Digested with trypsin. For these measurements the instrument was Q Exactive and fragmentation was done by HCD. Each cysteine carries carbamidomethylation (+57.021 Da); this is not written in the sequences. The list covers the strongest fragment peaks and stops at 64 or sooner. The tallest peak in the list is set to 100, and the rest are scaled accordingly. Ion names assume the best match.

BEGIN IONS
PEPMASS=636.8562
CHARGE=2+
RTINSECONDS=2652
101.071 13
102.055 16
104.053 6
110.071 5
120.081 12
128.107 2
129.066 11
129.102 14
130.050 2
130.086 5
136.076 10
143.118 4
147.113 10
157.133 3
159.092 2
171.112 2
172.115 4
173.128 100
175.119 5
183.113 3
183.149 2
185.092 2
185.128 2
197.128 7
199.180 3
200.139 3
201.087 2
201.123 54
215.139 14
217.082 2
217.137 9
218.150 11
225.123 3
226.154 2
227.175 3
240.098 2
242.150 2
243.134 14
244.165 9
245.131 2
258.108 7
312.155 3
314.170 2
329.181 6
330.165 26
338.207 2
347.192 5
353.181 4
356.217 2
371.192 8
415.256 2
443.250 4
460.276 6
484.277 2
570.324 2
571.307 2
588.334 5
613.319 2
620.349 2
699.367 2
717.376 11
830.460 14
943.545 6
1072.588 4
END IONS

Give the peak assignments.
147.113: y1, 218.150: y2, 347.192: y3, 460.276: y4, 588.334: y5, 717.376: y6, 830.460: y7, 943.545: y8, 1072.588: y9, 201.123: b2, 330.165: b3, 443.250: b4, 129.102: y1-H2O, 130.086: y1-NH3, 200.139: y2-H2O, 329.181: y3-H2O, 570.324: y5-H2O, 571.307: y5-NH3, 699.367: y6-H2O, 183.113: b2-H2O, 312.155: b3-H2O, 173.128: a2, 415.256: a4, 199.180: int(IL-CO), 201.087: int(EA), 215.139: int(LE-CO), 225.123: int(LE-H2O), 227.175: int(IL), 240.098: int(EQ-H2O), 242.150: int(QL), 243.134: int(LE), 258.108: int(EQ), 314.170: int(LEA), 338.207: int(LEI-H2O), 353.181: int(LEQ-H2O), 356.217: int(LEI), 371.192: int(LEQ), 484.277: int(ILEQ), 101.071: imm(Q), 102.055: imm(E)

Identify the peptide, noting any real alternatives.
SLEILEQLEAK
Confidence in the match: 99%
Alternative assignments: nothing close